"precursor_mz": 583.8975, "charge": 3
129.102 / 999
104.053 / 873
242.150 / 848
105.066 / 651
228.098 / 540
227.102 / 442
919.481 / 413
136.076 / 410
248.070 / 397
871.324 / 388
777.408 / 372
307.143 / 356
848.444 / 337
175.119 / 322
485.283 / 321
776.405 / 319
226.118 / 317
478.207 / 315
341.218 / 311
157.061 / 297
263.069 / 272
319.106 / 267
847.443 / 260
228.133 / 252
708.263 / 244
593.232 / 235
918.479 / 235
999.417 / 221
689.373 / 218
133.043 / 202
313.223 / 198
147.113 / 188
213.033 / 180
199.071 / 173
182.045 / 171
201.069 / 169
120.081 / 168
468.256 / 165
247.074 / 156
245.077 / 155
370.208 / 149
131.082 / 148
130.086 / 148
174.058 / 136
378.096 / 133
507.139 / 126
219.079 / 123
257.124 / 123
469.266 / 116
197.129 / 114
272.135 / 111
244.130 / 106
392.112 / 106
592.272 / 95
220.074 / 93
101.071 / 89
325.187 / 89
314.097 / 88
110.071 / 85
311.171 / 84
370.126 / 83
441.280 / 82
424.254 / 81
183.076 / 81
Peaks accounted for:
* 147.113 = y1 +K
* 307.143 = y2 +C(+57.02)
* 478.207 = y4 +GN
* 593.232 = y5 +D
* 708.263 = y6 +D
* 871.324 = y7 +Y
* 999.417 = y8 +K
* 247.074 = b2 +MD
* 129.102 = y1-H2O
* 130.086 = y1-NH3
* 219.079 = a2
* 378.096 = internal DM(+15.99)D
* 392.112 = internal M(+15.99)DE
* 507.139 = internal DM(+15.99)DE
* 104.053 = imm. M
* 133.043 = imm. C(cam)
* 136.076 = imm. Y
Sequence: MDM(+15.99)DEIKYDDGNC(+57.02)K - low / M(+15.99)DMDEIKYDDGNC(+57.02)K - low
The peaks do not settle the modification site.

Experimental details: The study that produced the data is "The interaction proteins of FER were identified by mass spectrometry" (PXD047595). The sample material stems from Arabidopsis thaliana. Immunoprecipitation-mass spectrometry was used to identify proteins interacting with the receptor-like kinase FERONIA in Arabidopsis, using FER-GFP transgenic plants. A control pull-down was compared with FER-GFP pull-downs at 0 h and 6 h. Recorded for this sample: genotype: FER-GFP transgenic; treatment: FER-GFP pull-down. Peptides were generated by digestion with trypsin. Instrument and fragmentation method: Q Exactive Plus, HCD.